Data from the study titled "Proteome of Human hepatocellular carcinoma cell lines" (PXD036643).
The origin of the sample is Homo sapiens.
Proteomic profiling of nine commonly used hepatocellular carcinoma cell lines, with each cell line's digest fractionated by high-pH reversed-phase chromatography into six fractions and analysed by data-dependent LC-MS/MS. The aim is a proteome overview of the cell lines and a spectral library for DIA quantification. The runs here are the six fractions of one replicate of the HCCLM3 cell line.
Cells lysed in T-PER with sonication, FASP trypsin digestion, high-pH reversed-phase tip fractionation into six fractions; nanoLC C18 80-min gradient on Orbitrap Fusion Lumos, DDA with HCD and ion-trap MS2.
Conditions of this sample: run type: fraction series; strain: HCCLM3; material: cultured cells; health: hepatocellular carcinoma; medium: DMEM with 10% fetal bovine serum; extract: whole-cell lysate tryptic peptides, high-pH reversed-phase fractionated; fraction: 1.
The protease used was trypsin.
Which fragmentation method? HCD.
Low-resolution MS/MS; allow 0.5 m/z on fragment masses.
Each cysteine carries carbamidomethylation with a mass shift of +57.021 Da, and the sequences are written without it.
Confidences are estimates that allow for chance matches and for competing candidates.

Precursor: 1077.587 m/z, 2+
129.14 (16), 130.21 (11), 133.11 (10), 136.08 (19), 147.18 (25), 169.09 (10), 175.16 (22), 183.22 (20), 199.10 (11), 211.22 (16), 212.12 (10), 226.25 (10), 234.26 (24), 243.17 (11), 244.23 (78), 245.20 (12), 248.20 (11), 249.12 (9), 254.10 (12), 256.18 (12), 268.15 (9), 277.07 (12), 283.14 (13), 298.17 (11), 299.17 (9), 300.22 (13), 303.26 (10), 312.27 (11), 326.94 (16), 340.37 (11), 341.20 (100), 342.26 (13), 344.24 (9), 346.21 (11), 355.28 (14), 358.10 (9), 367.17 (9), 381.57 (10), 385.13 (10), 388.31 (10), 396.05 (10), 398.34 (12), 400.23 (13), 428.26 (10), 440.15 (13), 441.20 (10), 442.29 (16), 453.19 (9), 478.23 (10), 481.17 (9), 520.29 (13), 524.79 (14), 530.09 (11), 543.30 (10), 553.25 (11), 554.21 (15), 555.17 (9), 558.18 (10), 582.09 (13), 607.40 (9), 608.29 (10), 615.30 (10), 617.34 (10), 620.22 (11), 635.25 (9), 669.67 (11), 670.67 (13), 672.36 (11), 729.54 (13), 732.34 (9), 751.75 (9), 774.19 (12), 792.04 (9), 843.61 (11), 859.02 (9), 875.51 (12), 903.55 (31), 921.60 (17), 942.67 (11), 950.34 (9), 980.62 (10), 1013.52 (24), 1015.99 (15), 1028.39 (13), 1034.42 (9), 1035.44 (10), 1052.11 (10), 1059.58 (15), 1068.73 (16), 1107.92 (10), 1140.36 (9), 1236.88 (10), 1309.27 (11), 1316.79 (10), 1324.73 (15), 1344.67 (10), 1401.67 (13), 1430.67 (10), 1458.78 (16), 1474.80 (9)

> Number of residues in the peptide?
Length: 21 residues.

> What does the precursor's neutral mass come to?
2153.159 Da, calculated as (m/z − 1.00728) × 2.

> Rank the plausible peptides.
#1 RPPTPAPWPSSGLGTPLTPPK, probability 0.98

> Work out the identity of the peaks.
129.14 a1 or y1-H2O, 147.18 y1, 226.25 a2 or y2-H2O, 244.23 y2, 254.10 b2, 341.20 y3, 442.29 y4, 875.51 a8, 903.55 b8, 980.62 y10, 1068.73 parent-H2O^2+, 1344.67 b13

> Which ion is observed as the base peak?
That's y3 at m/z 341.20, in other words the last 3 residues (PPK), charge 1+.

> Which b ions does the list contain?
b2, b8 and b13.